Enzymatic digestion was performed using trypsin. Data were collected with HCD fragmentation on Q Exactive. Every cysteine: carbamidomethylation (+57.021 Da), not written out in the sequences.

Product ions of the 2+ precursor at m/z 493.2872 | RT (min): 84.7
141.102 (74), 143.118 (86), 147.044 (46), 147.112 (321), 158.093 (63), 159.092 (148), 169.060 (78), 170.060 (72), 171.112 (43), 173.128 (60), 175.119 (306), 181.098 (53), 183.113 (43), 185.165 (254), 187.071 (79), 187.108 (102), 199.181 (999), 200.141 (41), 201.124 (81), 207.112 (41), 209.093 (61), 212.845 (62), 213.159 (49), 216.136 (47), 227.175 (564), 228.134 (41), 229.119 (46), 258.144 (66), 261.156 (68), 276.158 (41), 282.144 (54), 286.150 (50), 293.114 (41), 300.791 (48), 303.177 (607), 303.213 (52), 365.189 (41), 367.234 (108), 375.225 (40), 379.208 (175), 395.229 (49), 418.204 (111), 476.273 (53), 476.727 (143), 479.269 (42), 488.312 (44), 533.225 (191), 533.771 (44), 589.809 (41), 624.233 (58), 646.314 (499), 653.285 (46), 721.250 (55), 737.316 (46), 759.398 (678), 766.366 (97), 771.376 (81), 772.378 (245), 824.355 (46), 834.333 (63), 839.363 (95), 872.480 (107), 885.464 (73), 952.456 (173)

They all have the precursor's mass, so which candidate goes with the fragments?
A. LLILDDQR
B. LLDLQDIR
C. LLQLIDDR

Candidate A.

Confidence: confident, 99%
Annotated peaks: y1-NH3 (158.093) | y1 (175.119) | a2 (199.181) | internal-LD-CO (201.124) | b2 (227.175) | internal-LD (229.119) | y2-NH3 (286.150) | y2 (303.177) | y3 (418.204) | y4 (533.225) | y5 (646.314) | y6 (759.398) | y7 (872.480)